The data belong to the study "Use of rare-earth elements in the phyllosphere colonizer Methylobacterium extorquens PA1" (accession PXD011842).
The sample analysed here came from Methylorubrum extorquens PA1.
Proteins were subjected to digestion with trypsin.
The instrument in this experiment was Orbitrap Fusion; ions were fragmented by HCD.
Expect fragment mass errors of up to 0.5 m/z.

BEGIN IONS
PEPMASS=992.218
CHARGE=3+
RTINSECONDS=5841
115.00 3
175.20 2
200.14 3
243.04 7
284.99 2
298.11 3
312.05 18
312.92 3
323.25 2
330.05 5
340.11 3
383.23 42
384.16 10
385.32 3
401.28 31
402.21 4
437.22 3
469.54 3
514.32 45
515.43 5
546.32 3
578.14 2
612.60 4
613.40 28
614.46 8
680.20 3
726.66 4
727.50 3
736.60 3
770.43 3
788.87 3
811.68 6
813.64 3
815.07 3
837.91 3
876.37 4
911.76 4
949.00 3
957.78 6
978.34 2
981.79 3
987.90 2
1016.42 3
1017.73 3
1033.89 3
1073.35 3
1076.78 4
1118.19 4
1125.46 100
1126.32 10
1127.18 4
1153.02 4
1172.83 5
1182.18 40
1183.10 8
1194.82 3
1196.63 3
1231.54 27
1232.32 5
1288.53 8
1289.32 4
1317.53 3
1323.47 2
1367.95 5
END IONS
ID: [+43.0058]-AQSALVLPAPAGVEADRLVVIGLGSEKDR [40%]
Observed mass: 2973.632 Da
Fragment ions:
  115.00 b1+
  175.20 y1+
  243.04 b2+
  312.05 b3-H2O+
  383.23 b4-H2O+
  384.16 b4-H2O+ isotope
  401.28 b4+
  402.21 b4+ isotope
  514.32 b5+
  515.43 b5+ isotope
  613.40 b6+
  614.46 b6+ isotope
  726.66 b7+
  1076.78 y21++
  1125.46 y22++
  1231.54 y24++
  1323.47 y26++